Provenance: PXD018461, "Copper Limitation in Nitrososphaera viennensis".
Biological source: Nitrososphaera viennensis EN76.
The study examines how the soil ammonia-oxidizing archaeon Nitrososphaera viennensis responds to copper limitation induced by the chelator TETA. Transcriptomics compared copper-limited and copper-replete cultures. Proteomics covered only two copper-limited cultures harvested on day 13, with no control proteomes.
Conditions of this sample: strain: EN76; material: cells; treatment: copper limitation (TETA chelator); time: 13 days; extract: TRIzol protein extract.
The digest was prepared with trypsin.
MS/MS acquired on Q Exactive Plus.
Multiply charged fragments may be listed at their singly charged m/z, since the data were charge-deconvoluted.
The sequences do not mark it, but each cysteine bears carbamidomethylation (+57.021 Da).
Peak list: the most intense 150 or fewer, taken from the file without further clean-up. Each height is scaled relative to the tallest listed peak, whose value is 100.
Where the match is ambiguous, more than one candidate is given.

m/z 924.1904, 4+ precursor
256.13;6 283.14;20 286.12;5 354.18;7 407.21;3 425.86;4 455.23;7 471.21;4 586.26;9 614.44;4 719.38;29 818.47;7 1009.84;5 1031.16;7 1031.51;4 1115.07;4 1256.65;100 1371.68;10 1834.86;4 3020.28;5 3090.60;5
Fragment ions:
719.38  y6
818.47  y7
1256.65  y11
1371.68  y12
283.14  b4-18
354.18  b5-18
455.23  b6-18
586.26  b7-18
Interpretation: AGATATMPVM(+15.99)DAFWGDRMGQLVDPFGHVWSVATR, probability 0.30; AGATATMPVMDAFWGDRM(+15.99)GQLVDPFGHVWSVATR, probability 0.30; other, probability 0.40
Precursor neutral mass: 3692.732 Da